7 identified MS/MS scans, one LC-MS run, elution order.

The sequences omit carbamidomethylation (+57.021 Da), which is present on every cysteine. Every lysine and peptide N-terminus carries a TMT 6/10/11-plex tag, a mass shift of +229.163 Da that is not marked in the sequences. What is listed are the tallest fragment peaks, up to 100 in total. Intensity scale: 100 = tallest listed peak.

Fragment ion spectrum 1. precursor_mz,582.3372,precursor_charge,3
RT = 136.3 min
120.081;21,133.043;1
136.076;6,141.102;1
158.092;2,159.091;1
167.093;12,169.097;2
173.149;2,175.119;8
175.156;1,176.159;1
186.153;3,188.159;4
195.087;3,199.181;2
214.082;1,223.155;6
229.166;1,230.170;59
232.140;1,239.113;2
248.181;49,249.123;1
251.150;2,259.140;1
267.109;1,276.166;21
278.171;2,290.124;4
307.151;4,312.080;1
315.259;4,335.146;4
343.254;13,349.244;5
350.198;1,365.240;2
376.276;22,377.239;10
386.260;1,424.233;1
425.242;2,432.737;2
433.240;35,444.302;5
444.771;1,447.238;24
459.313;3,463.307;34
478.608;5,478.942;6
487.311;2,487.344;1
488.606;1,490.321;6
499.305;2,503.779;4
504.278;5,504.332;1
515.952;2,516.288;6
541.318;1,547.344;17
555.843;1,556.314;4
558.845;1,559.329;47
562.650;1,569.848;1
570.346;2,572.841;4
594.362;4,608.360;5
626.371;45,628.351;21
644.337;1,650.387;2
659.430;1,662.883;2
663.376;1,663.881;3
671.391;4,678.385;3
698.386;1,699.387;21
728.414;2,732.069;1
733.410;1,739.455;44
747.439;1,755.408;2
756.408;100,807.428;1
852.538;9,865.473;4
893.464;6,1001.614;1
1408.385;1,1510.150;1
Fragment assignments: 376.28: y_1 +K, 463.31: y_2 +S, 626.37: y_3 +Y, 739.46: y_4 +L, 852.54: y_5 +I, 343.25: b_1 +I, 444.30: b_2 +T, 559.33: b_3 +D, 628.35: b_4 +S(-18.01), 699.39: b_5 +A, 756.41: b_6 +G, 893.46: b_7 +H, 447.24: b_7 2+, 503.78: b_8 2+ +I, 223.16: y_2-H2O 2+, 608.36: y_3-H2O, 541.32: b_3-H2O, 315.26: a_1, 671.39: a_5, 728.41: a_6, 865.47: a_7, 167.09: internal GH-CO, 195.09: internal GH, 251.15: internal HI, 335.15: internal S(-18.01)AGH, 136.08: imm. Y, 230.17: tag ion, 504.28: b_8 2+ isotope
First choice: ITDS(-18.01)AGHILYSK (0.85)
Mods: dehydration on S4 | Error: -1.6 ppm | Cleavages seen: 11 of 11

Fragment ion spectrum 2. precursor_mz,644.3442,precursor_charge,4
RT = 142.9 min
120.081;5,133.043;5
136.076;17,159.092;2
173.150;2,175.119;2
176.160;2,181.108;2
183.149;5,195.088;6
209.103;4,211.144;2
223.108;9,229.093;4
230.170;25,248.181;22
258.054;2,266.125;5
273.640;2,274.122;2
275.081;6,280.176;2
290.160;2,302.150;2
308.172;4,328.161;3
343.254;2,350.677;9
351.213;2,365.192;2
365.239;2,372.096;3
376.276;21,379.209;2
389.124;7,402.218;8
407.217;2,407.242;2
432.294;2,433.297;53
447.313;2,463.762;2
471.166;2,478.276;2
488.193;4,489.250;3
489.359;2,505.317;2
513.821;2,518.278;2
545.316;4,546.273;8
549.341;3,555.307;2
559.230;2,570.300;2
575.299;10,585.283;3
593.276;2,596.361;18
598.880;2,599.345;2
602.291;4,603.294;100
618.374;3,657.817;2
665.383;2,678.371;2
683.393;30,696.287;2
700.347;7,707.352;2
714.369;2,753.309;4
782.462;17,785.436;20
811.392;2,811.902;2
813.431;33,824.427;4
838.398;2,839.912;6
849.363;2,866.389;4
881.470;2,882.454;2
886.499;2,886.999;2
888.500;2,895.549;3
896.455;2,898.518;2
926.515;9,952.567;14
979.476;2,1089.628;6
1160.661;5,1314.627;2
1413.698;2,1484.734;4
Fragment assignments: 376.28: y_1 +K, 433.30: y_2 +G, 596.36: y_3 +Y, 683.39: y_4 +S, 782.46: y_5 +V, 895.55: y_6 +I, 952.57: y_7 +G, 1089.63: y_8 +H, 545.32: y_8 2+, 1160.66: y_9 +A, 824.43: y_13 2+, 402.22: b_2 +GD, 489.25: b_3 +S, 546.27: b_4 +G, 603.29: b_5 +G, 700.35: b_6 +P, 813.43: b_7 +L, 926.52: b_8 +L, 1314.63: b_11 +CNN, 1413.70: b_12 +V, 1484.73: b_13 +A, 839.91: b_15 2+ +HG, 896.46: b_16 2+ +I, 665.38: y_4-H2O, 585.28: b_5-H2O, 518.28: a_4, 575.30: a_5, 785.44: a_7, 898.52: a_8, 181.11: internal AH-CO, 183.15: internal PL-CO, 195.09: internal HG, 209.10: internal AH, 211.14: internal PL, 229.09: internal NN, 266.13: internal AHG, 274.12: internal LC, 275.08: internal CN, 308.17: internal VAH, 328.16: internal NNV, 365.19: internal VAHG, 379.21: internal AHGI, 389.12: internal CNN, 407.24: internal HGIV, 488.19: internal CNNV, 133.04: imm. C(cam), 136.08: imm. Y, 230.17: tag ion
First choice: GDSGGPLLCNNVAHGIVSYGK picked at isotope +1 (0.99)
Mods: only the fixed ones | Cleavages seen: 17 of 20

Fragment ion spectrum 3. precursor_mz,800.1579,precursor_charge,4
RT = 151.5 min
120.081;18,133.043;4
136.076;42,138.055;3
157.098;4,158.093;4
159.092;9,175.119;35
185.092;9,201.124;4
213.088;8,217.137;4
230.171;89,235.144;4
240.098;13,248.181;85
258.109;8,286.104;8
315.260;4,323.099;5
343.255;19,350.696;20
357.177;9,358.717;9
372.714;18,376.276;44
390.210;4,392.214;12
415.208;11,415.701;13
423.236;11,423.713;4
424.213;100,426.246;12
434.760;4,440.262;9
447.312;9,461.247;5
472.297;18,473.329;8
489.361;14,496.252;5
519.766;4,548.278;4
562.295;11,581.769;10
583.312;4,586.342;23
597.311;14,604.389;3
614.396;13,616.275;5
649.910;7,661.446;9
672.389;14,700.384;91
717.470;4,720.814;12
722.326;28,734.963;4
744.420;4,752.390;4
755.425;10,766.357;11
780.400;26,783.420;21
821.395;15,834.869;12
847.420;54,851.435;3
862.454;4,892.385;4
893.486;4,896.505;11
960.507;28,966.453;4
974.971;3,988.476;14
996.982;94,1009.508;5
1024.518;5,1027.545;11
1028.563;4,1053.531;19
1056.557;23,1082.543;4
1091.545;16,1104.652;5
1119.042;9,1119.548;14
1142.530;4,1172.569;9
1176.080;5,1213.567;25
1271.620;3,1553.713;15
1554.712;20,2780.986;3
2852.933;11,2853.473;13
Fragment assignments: 175.12: y_1 +R, 390.21: y_3 +TN, 461.25: y_4 +A, 562.30: y_5 +T, 722.33: y_6 +C, 821.40: y_7 +V, 1142.53: y_10 +GTY, 1213.57: y_11 +A, 1553.71: y_14 +PQD, 996.98: y_18 2+, 1053.53: y_19 2+ +L, 1119.04: y_20 2+ +M, 343.26: b_1 +L, 472.30: b_2 +E, 586.34: b_3 +N, 700.38: b_4 +N, 847.42: b_5 +M(+15.99), 960.51: b_6 +L, 1091.55: b_7 +M, 158.09: y_1-NH3, 966.45: y_8-H2O, 988.48: y_18-NH3 2+, 783.42: b_5-CH4SO, 896.51: b_6-CH4SO, 1027.55: b_7-CH4SO, 862.45: b_13-NH3 2+, 315.26: a_1, 672.39: a_4, 440.26: internal PSVR, 133.04: imm. C(cam), 136.08: imm. Y, 230.17: tag ion, 1119.55: y_20 2+ isotope, 1554.71: y_14 isotope
First choice: LENNM(+15.99)LMLPSVRPQDAGTYVCTATNR picked at isotope +1 (0.90)
Mods: oxidation on M5 | Cleavages seen: 17 of 25

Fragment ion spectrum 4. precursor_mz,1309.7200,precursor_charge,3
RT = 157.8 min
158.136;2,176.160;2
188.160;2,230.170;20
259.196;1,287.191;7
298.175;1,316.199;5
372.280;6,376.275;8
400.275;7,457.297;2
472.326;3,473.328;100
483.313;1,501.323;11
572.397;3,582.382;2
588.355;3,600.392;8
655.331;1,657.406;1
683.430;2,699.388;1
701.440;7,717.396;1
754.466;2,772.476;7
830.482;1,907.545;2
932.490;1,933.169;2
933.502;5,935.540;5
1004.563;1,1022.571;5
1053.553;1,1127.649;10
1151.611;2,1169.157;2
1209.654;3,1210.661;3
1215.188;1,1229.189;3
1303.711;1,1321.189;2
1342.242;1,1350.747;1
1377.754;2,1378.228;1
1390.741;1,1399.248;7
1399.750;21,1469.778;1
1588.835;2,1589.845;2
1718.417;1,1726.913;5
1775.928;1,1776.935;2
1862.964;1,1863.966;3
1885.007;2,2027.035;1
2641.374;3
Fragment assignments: 376.28: y_1 +K, 473.33: y_2 +P, 588.36: y_3 +D, 717.40: y_4 +E, 830.48: y_5 +L, 1127.65: y_8 +PSL, 287.19: b_1 +G, 400.28: b_2 +I, 501.32: b_3 +T, 600.39: b_4 +V, 701.44: b_5 +T, 772.48: b_6 +A, 935.54: b_7 +Y, 1022.57: b_8 +S, 1588.84: b_14, 1399.25: b_22 2+, 699.39: y_4-H2O, 483.31: b_3-H2O, 582.38: b_4-H2O, 683.43: b_5-H2O, 754.47: b_6-H2O, 1004.56: b_8-H2O, 1390.74: b_22-NH3 2+, 259.20: a_1, 372.28: a_2, 572.40: a_4, 907.55: a_7, 298.18: internal SPL, 655.33: internal PSLLED, 230.17: tag ion, 1399.75: b_22 2+ isotope, 1589.85: b_14 isotope
First choice: GITVTAYSPLGSPDRPWAKPEDPSLLEDPK picked at isotope +3 (0.99)
Mods: only the fixed ones | Cleavages seen: 15 of 29

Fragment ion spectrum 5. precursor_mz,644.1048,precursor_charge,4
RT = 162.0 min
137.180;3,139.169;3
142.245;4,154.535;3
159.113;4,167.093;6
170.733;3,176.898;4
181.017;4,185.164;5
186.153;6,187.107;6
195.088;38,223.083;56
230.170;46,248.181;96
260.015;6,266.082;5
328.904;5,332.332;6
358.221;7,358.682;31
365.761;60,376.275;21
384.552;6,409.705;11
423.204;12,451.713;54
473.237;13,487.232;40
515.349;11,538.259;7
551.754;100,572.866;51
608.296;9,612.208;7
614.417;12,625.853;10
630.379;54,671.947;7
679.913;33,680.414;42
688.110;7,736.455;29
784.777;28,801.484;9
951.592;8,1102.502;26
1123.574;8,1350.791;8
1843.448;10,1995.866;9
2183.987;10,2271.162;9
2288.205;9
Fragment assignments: 376.28: y_1 +K, 365.76: y_4 2+ +VVR, 572.87: y_8 2+, 630.38: y_9 2+ +D, 679.91: y_10 2+ +V, 736.46: y_11 2+ +L, 358.68: b_4 2+, 423.20: b_5 2+ +E, 451.71: b_6 2+ +G, 487.23: b_7 2+ +A, 1102.50: b_8 +E, 551.75: b_8 2+, 608.30: b_9 2+ +L, 515.35: y_2-NH3, 614.42: y_3-NH3, 159.11: internal SV-CO, 187.11: internal SV, 230.17: tag ion, 680.41: y_10 2+ isotope
First choice: GHYT(+27.99)EGAELVDSVLDVVRK (0.85)
Mods: formylation on T4 | Error: -0.1 ppm | Cleavages seen: 10 of 18

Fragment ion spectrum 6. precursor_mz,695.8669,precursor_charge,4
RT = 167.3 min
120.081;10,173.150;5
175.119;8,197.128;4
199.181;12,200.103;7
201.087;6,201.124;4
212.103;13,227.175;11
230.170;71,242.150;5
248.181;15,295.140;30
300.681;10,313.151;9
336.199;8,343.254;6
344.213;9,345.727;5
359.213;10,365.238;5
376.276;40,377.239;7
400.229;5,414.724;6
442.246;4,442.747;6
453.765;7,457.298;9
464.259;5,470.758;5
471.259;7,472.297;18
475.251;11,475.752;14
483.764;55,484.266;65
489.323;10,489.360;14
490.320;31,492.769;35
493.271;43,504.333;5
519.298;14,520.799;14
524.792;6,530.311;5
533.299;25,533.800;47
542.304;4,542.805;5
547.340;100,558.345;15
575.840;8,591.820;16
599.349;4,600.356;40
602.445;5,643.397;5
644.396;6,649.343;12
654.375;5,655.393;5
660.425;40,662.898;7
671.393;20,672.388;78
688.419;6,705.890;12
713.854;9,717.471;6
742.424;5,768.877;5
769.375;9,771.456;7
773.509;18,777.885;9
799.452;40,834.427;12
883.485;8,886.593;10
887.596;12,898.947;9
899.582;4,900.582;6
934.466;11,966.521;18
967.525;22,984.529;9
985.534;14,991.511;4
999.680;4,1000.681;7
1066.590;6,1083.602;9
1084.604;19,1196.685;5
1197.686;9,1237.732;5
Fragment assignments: 175.12: y_1 +R, 345.73: y_4 2+ +KAS, 453.77: y_6 2+ +SE, 591.82: y_8 2+ +FE, 713.85: y_10 2+ +ED, 777.89: y_11 2+ +Q, 834.43: y_12 2+ +L, 898.95: y_13 2+ +E, 934.47: y_14 2+ +A, 359.21: b_1 +E, 472.30: b_2 +L, 600.36: b_3 +Q, 671.39: b_4 +A, 799.45: b_5 +Q, 768.88: y_11-H2O 2+, 769.38: y_11-NH3 2+, 643.40: a_4, 771.46: a_5, 120.08: imm. F, 230.17: tag ion, 644.40: a_4 isotope
First choice: ELQAQIAELQEDFESEKASR picked at isotope +1 (0.99)
Mods: only the fixed ones | Cleavages seen: 14 of 19

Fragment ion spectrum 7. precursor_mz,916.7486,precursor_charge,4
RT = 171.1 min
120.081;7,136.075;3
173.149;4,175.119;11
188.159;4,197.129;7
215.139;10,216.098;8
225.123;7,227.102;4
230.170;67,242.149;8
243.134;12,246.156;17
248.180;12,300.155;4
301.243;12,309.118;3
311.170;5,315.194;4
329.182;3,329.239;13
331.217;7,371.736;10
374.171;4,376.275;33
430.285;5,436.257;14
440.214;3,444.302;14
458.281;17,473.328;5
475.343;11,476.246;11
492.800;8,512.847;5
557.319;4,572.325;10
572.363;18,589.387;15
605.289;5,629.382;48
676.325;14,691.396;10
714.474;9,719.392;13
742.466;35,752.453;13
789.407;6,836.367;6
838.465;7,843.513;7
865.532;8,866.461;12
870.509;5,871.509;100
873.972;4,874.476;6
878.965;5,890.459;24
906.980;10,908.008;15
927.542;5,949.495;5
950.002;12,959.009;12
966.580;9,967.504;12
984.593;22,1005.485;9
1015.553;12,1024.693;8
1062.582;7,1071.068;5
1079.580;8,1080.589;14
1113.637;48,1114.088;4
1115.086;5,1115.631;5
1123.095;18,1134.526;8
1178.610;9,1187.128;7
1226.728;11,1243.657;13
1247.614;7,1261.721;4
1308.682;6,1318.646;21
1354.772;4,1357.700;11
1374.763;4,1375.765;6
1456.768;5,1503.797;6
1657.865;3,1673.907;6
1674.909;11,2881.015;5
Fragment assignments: 175.12: y_1 +R, 246.16: y_2 +A, 476.25: y_4 +TE, 605.29: y_5 +E, 676.33: y_6 +A, 789.41: y_7 +L, 890.46: y_8 +T, 1005.49: y_9 +D, 1134.53: y_10 +E, 1247.61: y_11 +L, 1318.65: y_12 +A, 873.97: y_14 2+ +KA, 331.22: b_1 +T, 444.30: b_2 +L, 572.36: b_3 +Q, 629.38: b_4 +G, 742.47: b_5 +L, 871.51: b_6 +E, 984.59: b_7 +I, 1113.64: b_8 +E, 1226.73: b_9 +L, 1354.77: b_10 +Q, 1657.87: y_28-H2O 2+, 966.58: b_7-H2O, 714.47: a_5, 843.51: a_6, 300.16: internal GLE, 311.17: internal LQS-H2O, 329.18: internal LQS, 230.17: tag ion, 874.48: y_14 2+ isotope
First choice: TLQGLEIELQSQLSM(+15.99)KAALEDTLAETEAR picked at isotope +1 (0.99)
Mods: oxidation on M15 | Cleavages seen: 22 of 28

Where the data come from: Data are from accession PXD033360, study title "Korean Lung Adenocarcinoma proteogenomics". Sample organism: Homo sapiens. Recorded for this sample: material: lung tissue; clinical group: never-smoker lung adenocarcinoma without EGFR or ALK alteration; extract: tryptic peptides, high-pH reversed-phase fraction, global proteome; fraction: 1. Protease for the digest: trypsin. The fragmentation method was HCD, and the measurements were made on Q Exactive.